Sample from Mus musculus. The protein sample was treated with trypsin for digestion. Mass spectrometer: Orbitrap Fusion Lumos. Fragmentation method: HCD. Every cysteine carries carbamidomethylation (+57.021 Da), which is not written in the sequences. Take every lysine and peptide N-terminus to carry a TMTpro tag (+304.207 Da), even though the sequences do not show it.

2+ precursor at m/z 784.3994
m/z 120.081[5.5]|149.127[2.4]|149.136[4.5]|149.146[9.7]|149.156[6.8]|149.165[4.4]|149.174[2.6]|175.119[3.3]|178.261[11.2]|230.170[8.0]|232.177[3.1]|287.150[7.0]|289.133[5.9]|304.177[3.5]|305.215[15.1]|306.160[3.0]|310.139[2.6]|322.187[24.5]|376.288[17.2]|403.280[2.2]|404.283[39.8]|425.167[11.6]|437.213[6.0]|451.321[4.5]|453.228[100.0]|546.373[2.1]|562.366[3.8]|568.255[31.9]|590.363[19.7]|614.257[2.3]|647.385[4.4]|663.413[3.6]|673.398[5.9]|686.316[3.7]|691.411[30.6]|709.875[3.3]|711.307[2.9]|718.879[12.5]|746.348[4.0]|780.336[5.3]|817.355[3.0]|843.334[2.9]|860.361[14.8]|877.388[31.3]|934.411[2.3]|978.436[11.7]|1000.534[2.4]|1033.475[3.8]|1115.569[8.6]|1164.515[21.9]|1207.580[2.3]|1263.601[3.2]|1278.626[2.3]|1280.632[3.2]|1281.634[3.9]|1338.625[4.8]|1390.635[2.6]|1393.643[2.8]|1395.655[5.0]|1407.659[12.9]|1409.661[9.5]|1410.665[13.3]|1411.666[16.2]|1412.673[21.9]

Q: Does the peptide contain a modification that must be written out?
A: No, none to report.

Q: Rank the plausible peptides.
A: VWTPPDDFRM
Estimated probability: 99%

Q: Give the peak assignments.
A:
120.08 immonium F
289.13 y2-17
304.18 int FR
305.22 whole tag
306.16 y2
310.14 int PPD
376.29 a1
404.28 b1
425.17 int PPDD
453.23 y3
562.37 a2
568.26 y4
590.36 b2
663.41 a3
673.40 b3-18
691.41 b3
709.88 b9^2
780.34 y6
860.36 y7-17
877.39 y7
978.44 y8
1115.57 b7
1164.52 y9